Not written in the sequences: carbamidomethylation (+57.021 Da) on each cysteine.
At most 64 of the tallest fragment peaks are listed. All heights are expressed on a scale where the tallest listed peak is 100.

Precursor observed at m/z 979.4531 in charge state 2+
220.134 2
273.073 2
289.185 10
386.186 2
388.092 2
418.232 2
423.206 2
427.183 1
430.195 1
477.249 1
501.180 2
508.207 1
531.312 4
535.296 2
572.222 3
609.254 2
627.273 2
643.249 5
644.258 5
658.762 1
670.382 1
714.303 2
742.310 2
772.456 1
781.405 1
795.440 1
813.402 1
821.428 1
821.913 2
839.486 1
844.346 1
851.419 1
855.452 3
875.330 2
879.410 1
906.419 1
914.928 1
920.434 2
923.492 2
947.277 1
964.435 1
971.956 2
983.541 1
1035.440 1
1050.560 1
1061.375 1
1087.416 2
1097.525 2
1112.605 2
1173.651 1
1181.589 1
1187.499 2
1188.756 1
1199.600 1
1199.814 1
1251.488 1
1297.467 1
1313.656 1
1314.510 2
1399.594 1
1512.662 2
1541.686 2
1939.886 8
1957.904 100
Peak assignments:
y3 +AAK: 289.19
y4 +E: 418.23
y5 +L: 531.31
y7 +QI: 772.46
y8 +E[+21.9819]: 923.49
y10 +FE: 1199.60
y11 +N: 1313.66
y14^2+ +ESL: 821.91
y15^2+ +D: 879.41
y16^2+ +A: 914.93
b9: 1035.44
b11 +E[+21.9819]Q: 1314.51
y10-H2O: 1181.59
y14-NH3^2+: 813.40
y16-NH3^2+: 906.42
b6-H2O: 627.27
b11-NH3: 1297.47
prec: 1957.90
Candidate: EADESLNFEEQILEAAK + a sodium ion in place of a proton (+21.982 Da) (site open)
Confidence in the match: good, 90%
Next best: none

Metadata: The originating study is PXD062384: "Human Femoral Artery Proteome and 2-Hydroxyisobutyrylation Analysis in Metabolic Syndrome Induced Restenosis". The analysed material came from Homo sapiens. For digestion, trypsin was used. Which instrument? timsTOF Pro. The peak lists were processed by MaxQuant, which moves fragments of known charge to their 1+ m/z.